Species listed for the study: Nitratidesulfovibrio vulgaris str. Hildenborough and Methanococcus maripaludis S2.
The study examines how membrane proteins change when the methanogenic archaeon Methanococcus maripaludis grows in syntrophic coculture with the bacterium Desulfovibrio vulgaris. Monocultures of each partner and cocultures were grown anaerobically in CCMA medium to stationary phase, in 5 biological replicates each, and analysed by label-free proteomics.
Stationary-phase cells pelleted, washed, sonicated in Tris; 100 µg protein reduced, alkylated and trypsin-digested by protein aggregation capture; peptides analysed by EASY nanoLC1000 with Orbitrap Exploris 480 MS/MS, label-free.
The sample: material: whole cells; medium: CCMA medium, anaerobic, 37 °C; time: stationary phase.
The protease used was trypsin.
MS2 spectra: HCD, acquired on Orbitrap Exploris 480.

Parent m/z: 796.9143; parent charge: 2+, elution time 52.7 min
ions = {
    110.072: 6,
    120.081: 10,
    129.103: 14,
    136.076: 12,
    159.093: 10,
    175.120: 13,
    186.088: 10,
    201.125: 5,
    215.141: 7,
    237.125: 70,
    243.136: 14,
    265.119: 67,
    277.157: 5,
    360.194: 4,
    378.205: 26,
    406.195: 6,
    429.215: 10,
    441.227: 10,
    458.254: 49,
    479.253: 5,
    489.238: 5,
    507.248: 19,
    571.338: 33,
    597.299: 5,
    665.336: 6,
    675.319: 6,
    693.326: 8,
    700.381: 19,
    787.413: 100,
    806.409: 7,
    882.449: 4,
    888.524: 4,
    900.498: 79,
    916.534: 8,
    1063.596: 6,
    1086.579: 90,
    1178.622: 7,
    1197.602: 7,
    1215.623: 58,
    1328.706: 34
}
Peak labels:
* 136.076 = immonium Y
* 159.093 = immonium W
* 175.120 = y1
* 201.125 = int. LS
* 215.141 = int. LE-CO
* 237.125 = a2
* 243.136 = int. LE
* 265.119 = b2
* 277.157 = int. YL
* 360.194 = b3-H2O
* 378.205 = b3
* 429.215 = int. LEW
* 441.227 = y3-NH3
* 458.254 = y3
* 479.253 = a4
* 489.238 = b4-H2O
* 507.248 = b4
* 571.338 = y4
* 665.336 = a5
* 675.319 = b5-H2O
* 693.326 = b5
* 700.381 = y5
* 787.413 = y6
* 806.409 = b6
* 900.498 = y7
* 1086.579 = y8
* 1197.602 = y9-H2O
* 1215.623 = y9
* 1328.706 = y10
Best match: TYLEWLSELPWR
Match probability: 99%
Formula: C77H109N17O20
Calculated monoisotopic mass: 1591.8035 Da
Precursor mass error: +6.6 ppm
Share of listed intensity explained: 91%
Backbone bonds with an ion: 9 of 11
Organism: Nitratidesulfovibrio vulgaris
Observed mass: 1591.814 Da